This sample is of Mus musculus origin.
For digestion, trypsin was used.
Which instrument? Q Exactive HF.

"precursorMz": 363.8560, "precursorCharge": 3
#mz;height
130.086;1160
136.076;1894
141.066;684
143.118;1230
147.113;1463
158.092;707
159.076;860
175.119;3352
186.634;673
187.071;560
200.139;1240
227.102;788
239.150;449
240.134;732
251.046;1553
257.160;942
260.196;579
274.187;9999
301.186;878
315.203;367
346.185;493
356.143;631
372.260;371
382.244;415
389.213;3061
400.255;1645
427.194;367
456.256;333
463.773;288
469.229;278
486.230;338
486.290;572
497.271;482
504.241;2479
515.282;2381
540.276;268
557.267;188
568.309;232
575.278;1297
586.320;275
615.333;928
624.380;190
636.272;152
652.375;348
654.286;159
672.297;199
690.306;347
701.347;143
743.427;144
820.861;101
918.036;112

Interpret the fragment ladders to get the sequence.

Since the precursor at m/z 363.8560 has charge 3+, its neutral mass is 1088.546 Da.

Beginning at water plus a proton (19.018), read the y ions from the C-terminus:
y1 175.119: +156.101 = R
y2 274.187: +99.068 = V
y3 389.213: +115.026 = D
y4 504.241: +115.028 = D
y5 575.278: +71.037 = A
y6 690.306: +115.028 = D
MH+ exceeds the last y ion by 399.25, corresponding to a stretch of undetermined residues

b ions in order from the N-terminus, measured from a proton (1.007):
b2 200.139: +199.132 = a gap that fits A + K (order open)
b3 301.186: +101.047 = T
b4 400.255: +99.069 = V
b5 515.282: +115.027 = D
b6 586.320: +71.038 = A
b7 701.347: +115.027 = D
From the end of the b ladder to the whole peptide (MH+, less water): 370.20 = a stretch of undetermined residues

From these steps alone: {199.132}TVDADDVR.

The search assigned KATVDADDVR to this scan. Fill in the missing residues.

KA accounts for the 199.132 gap (calc. 199.132).
Total: 1088.546 Da calculated, 1088.546 Da from the precursor.

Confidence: firm
Fragment annotation: 274.187 -> y2 | 175.119 -> y1 | 389.213 -> y3 | 504.241 -> y4 | 515.282 -> b5 | 400.255 -> b4 | 575.278 -> y5 | 200.139 -> b2 | 257.160 -> y2-NH3 | 301.186 -> b3 | 159.076 -> int DA-CO | 158.092 -> y1-NH3 | 187.071 -> int DA | 497.271 -> b5-H2O | 382.244 -> b4-H2O | 372.260 -> a4 | 690.306 -> y6 | 486.230 -> y4-H2O | 586.320 -> b6 | 568.309 -> b6-H2O | 672.297 -> y6-H2O | 557.267 -> y5-H2O | 701.347 -> b7